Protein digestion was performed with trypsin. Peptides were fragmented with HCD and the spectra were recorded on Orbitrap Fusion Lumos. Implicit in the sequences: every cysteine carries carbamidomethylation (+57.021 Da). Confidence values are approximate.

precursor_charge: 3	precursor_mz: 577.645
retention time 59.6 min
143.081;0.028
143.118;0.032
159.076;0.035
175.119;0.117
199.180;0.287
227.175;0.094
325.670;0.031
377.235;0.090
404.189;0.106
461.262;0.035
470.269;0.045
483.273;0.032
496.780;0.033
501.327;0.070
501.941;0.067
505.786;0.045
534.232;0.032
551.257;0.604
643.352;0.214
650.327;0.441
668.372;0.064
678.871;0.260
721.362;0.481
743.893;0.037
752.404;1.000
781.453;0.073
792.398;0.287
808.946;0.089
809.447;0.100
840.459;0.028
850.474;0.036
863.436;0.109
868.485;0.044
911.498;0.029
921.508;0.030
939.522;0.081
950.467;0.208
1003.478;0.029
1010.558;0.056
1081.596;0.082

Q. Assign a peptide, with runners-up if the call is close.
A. VPK(+114.04)QTLSAAAVFNDR 99%

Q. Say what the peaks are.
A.
int. AA: 143.08
int. SA: 159.08
y1: 175.12
y5++: 325.67
y3: 404.19
b8-H2O++: 461.26
b8++: 470.27
b9-H2O++: 496.78
b9++: 505.79
y4-NH3: 534.23
y4: 551.26
y5: 650.33
b5: 668.37
y6: 721.36
b6: 781.45
y7: 792.40
b7-H2O: 850.47
y8: 863.44
b7: 868.49
b8-H2O: 921.51
b8: 939.52
y9: 950.47
b9: 1010.56
b10: 1081.60